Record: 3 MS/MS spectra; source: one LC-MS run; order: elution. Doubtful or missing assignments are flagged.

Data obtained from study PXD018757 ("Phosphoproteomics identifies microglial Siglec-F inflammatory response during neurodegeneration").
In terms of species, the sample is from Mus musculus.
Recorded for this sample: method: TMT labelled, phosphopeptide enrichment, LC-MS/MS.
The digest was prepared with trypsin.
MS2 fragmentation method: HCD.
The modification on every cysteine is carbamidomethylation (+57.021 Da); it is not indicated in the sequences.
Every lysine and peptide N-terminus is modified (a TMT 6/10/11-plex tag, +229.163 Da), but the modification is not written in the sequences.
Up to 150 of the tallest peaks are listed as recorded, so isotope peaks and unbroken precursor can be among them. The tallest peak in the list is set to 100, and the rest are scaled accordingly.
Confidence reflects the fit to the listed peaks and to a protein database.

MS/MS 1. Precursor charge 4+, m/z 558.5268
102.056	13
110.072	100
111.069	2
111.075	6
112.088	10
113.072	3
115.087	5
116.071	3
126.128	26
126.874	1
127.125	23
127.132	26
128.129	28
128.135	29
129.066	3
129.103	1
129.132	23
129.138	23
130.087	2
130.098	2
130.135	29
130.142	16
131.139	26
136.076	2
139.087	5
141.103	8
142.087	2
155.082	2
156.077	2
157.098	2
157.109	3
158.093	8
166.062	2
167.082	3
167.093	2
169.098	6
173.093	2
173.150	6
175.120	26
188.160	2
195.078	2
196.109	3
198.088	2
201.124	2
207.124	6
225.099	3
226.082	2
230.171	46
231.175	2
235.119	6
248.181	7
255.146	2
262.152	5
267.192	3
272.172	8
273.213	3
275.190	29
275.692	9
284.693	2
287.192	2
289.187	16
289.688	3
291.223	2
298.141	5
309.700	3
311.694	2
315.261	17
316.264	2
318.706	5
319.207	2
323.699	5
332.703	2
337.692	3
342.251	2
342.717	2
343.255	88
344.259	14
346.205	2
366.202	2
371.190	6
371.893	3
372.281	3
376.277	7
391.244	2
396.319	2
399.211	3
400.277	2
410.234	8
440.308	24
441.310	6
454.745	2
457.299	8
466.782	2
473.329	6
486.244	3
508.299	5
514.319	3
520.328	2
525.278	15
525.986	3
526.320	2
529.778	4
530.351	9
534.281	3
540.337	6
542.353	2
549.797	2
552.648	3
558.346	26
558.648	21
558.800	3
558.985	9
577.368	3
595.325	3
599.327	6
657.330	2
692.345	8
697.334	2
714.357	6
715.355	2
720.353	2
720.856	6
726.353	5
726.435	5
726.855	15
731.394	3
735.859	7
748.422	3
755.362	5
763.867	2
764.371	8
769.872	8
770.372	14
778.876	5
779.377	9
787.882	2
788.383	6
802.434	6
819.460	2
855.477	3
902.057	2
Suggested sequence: IPHS[Phospho]SSSENIRDLSHSR (0.50) or IPHSSS[Phospho]SENIRDLSHSR (0.25) or IPHSS[Phospho]SSENIRDLSHSR (0.20) or IPHSSSS[Phospho]ENIRDLSHSR (0.05)
The peaks do not settle the modification site.
Organism: Mus musculus
Peaks accounted for for the first candidate: 175.120: y1 +R, 262.152: y2 +S, 399.211: y3 +H, 486.244: y4 +S, 599.327: y5 +L, 714.357: y6 +D, 657.330: y11^2+, 343.255: b1 +I, 440.308: b2 +P, 577.368: b3 +H, 289.187: b3^2+, 157.109: y1-H2O, 158.093: y1-NH3, 697.334: y6-NH3, 735.859: y13-NH3^2+, 778.876: y14-H3PO4^2+, 726.353: b4-H2O, 323.699: b4-H3PO4^2+, 315.261: a1, 201.124: internal-LS, 207.124: internal-PH-CO, 225.099: internal-SH, 235.119: internal-PH, 102.056: immonium E, 110.072: immonium H, 112.088: immonium R-NH3, 230.171: tag ion, 126.128: reporter, 127.125: reporter, 127.132: reporter, 128.129: reporter, 128.135: reporter, 129.132: reporter, 129.138: reporter, 130.135: reporter, 130.142: reporter, 131.139: reporter, 111.075: immonium H isotope, 231.175: tag ion isotope, 289.688: b3^2+ isotope, 316.264: a1 isotope, 344.259: b1 isotope, 441.310: b2 isotope, 715.355: y6 isotope

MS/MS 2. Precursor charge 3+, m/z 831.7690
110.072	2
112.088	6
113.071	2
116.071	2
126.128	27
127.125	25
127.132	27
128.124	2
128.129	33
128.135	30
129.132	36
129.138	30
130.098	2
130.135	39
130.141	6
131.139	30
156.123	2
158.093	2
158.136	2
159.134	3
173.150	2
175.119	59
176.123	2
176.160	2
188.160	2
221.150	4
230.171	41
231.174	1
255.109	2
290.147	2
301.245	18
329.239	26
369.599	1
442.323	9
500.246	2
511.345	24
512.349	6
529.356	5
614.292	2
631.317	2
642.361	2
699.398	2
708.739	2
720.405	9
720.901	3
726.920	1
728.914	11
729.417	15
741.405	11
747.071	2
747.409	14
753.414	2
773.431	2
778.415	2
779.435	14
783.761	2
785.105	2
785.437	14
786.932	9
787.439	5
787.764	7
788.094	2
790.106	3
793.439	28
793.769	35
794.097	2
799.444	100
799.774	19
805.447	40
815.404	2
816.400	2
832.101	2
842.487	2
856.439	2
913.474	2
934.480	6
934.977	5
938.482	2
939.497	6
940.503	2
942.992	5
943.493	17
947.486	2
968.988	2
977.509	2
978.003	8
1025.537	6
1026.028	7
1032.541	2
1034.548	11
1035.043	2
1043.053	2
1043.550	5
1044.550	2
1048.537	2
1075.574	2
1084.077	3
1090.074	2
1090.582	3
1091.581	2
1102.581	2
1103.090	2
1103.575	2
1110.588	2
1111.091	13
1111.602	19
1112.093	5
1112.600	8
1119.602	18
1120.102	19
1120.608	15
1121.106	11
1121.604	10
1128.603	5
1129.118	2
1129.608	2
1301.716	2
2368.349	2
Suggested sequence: VIS[Phospho]PSEDRKQPSNNLDR (0.85) or VISPS[Phospho]EDRKQPSNNLDR (0.15)
The peaks do not settle the modification site.
Monoisotopic mass: 2492.2790 Da; Precursor error: +2.5 ppm; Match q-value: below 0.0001; Organism: Mus musculus; Stretches of unproven order: P4-D7, R8-Q10, P11-S12, N13-L15
Peaks accounted for for the first candidate: 175.119: y1 +R, 290.147: y2 +D, 631.317: y5 +NNL, 815.404: y7 +PS, 728.914: y10^2+ +RKQ, 942.992: y14^2+, 329.239: b1 +V, 442.323: b2 +I, 1102.581: b15^2+, 158.093: y1-NH3, 500.246: y4-NH3, 614.292: y5-NH3, 720.405: y10-NH3^2+, 934.480: y14-NH3^2+, 977.509: y15-H3PO4^2+, 511.345: b3-H3PO4, 939.497: b7-H3PO4, 301.245: a1, 112.088: immonium R-NH3, 230.171: tag ion, 126.128: reporter, 127.125: reporter, 127.132: reporter, 128.124: reporter, 128.129: reporter, 128.135: reporter, 129.132: reporter, 129.138: reporter, 130.135: reporter, 130.141: reporter, 131.139: reporter, 176.123: y1 isotope, 231.174: tag ion isotope, 512.349: b3-H3PO4 isotope, 720.901: y10-NH3^2+ isotope, 729.417: y10^2+ isotope, 816.400: y7 isotope, 934.977: y14-NH3^2+ isotope, 940.503: b7-H3PO4 isotope, 1103.090: b15^2+ isotope

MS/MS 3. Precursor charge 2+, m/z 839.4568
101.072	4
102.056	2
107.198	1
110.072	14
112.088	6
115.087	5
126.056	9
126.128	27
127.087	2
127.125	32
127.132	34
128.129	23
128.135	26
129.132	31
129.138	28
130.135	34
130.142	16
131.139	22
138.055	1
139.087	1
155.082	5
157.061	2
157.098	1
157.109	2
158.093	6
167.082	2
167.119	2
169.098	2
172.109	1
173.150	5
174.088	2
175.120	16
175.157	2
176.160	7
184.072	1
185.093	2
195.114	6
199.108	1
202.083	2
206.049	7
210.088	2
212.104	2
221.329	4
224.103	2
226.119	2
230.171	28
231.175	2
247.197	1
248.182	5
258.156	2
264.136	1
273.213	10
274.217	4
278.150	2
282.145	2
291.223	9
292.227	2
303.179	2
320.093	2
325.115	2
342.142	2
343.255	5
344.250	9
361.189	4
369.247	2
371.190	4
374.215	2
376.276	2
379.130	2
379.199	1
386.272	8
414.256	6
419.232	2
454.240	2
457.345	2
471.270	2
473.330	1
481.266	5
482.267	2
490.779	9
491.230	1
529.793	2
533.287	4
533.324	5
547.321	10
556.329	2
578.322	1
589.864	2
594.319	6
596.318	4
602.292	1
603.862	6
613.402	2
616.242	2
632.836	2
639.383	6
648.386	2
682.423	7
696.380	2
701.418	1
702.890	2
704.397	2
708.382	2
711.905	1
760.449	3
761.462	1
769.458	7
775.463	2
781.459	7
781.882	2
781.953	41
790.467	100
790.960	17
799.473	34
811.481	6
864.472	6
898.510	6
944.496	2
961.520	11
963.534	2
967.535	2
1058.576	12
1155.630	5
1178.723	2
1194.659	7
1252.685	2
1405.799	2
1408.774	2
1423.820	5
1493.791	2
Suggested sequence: RVQS[Phospho]SPNLLAAGR (0.95)
Monoisotopic mass: 1676.8926 Da; Precursor error: +3.8 ppm; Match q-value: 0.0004; Organism: Mus musculus; Stretches of unproven order: V2-Q3, P6-L9, A11-G12
Peaks accounted for: 175.120: y1 +R, 303.179: y3 +AG, 374.215: y4 +A, 811.481: y8, 898.510: y9 +S, 386.272: b1 +R, 613.402: b3 +VQ, 157.109: y1-H2O, 158.093: y1-NH3, 967.535: y10-H3PO4, 1194.659: y12-H3PO4, 682.423: b4-H3PO4, 769.458: b5-H3PO4, 490.779: b7-H3PO4^2+, 547.321: b8-H3PO4^2+, 603.862: b9-H3PO4^2+, 639.383: b10-H3PO4^2+, 457.345: a2, 790.467: p-H3PO4^2+, 101.072: immonium Q, 112.088: immonium R-NH3, 230.171: tag ion, 126.128: reporter, 127.125: reporter, 127.132: reporter, 128.129: reporter, 128.135: reporter, 129.132: reporter, 129.138: reporter, 130.135: reporter, 130.142: reporter, 131.139: reporter, 231.175: tag ion isotope